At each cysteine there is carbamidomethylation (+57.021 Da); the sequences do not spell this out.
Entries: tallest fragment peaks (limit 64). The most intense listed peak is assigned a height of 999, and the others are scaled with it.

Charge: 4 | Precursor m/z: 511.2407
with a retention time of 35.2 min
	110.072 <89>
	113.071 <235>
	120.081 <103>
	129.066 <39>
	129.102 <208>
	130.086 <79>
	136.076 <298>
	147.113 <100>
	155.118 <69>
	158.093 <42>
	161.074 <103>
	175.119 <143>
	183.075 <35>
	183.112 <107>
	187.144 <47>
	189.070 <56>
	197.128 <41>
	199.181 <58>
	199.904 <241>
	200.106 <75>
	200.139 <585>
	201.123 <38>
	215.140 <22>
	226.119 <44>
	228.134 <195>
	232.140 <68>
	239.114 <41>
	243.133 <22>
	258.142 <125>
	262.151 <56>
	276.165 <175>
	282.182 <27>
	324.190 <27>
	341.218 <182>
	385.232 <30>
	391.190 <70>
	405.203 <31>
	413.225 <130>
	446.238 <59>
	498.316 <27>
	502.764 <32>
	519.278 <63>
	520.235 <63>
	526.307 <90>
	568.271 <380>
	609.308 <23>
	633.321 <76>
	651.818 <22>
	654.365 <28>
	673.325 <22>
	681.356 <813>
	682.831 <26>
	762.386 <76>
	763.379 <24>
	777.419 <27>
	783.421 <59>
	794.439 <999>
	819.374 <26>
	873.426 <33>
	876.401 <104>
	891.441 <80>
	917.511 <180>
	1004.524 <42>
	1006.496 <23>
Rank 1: GMAQQYEETLEDKKDEK
Assignment confidence: 99%
Also possible: none close
Modified residues: none | Monoisotopic mass: 2040.9310 Da | Mass error: +1.3 ppm | Intensity explained: 17% | Backbone bonds with an ion: 6 of 16 | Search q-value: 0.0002 | Protein match: Titin (LOC551259, A0A7M7ML53) | Residues: 9501-9517 | Species: Apis mellifera | Neutral mass: 2040.934 Da | Residues the ladder does not order: G1-M2, A3-T9, E11-D12, K14-E16
Annotation: 147.113 y1, 519.278 y4, 324.190 y5++, 891.441 y7, 1004.524 y8, 502.764 y8++, 189.070 b2, 129.102 y1-H2O, 130.086 y1-NH3, 258.142 y2-H2O, 873.426 y7-H2O, 673.325 y11-H2O++, 819.374 y13-NH3++, 161.074 a2, 136.076 imm(Y)

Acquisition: The analysed material came from Apis mellifera. The enzyme used for digestion was trypsin. The measurements were made on Q Exactive.